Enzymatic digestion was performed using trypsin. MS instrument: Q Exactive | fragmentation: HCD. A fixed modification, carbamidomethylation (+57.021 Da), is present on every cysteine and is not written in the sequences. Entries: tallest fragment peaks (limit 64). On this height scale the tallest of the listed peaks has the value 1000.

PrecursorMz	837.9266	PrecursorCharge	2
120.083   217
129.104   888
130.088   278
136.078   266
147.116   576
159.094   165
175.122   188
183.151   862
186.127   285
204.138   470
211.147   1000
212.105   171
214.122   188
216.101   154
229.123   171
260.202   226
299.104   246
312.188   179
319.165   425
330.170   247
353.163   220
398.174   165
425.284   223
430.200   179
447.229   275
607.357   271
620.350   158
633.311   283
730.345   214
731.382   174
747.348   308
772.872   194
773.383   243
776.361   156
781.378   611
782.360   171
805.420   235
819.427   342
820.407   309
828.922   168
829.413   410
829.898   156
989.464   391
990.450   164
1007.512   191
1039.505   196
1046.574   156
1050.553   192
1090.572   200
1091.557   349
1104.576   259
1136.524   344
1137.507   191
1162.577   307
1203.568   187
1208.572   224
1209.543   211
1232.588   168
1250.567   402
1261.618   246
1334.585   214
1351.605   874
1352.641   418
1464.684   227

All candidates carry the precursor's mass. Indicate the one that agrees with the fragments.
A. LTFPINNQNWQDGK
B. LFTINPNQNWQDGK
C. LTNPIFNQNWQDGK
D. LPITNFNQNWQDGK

D, LPITNFNQNWQDGK. Matching b and y ions: 5 for A, 5 for B, 6 for C and 11 for D.

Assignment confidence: 99%
Labelled peaks: 120.083 imm F, 129.104 y1-H2O, 130.088 y1-NH3, 147.116 y1, 159.094 imm W, 183.151 a2, 186.127 y2-H2O, 204.138 y2, 211.147 b2, 216.101 int. TN, 319.165 y3, 425.284 b4, 430.200 y4-NH3, 447.229 y4, 633.311 y5, 747.348 y6, 772.872 y13-NH3^2, 781.378 y13^2, 828.922 parent-H2O^2, 829.413 parent-NH3^2, 989.464 y8, 1136.524 y9, 1250.567 y10, 1334.585 y11-NH3, 1351.605 y11, 1464.684 y12